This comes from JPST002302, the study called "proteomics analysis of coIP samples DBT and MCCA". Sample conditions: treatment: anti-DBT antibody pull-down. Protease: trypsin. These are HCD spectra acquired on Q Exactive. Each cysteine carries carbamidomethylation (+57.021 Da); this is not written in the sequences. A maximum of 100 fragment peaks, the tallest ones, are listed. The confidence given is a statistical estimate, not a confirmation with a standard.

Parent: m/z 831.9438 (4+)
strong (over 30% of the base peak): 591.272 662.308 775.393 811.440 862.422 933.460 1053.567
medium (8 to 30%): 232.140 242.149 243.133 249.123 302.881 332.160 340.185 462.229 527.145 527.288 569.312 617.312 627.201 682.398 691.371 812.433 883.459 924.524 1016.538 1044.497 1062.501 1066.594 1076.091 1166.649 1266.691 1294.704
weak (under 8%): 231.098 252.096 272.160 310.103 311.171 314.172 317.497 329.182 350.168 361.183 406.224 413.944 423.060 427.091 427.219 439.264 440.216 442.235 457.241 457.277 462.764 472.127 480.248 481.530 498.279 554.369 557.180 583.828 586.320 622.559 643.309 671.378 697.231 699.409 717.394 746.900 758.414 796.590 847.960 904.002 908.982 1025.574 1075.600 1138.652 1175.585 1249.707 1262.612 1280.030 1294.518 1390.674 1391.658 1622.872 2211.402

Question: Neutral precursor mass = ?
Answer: 3323.746 Da, found by subtracting 1.00728 from the m/z and multiplying the difference by 4.

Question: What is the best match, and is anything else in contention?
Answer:
1. RNVQALEIELQSQLALKQSLEASLAETEGR, 0.99

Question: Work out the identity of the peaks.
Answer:
231.098	int ET
232.140	y2
242.149	int LQ
243.133	int LE
272.160	int ASL
311.171	int LQS-H2O
314.172	int ALE
329.182	int LQS
361.183	y3
406.224	b7²⁺
457.241	int LQSQ
457.277	int LKQS
462.229	y4
462.764	b8²⁺
498.279	b4
527.288	b9²⁺
569.312	b5
583.828	b10²⁺
591.272	y5
662.308	y6
682.398	b6
691.371	b12²⁺
717.394	b19³⁺
775.393	y7
811.440	b7
862.422	y8
904.002	b16²⁺
924.524	b8
933.460	y9
1025.574	a9
1044.497	y10-H2O
1053.567	b9
1062.501	y10
1066.594	b19-H2O²⁺
1075.600	b19²⁺
1138.652	a10
1166.649	b10
1175.585	y11
1262.612	y12
1266.691	b23-H2O²⁺
1294.704	b11
1390.674	y13
1622.872	b14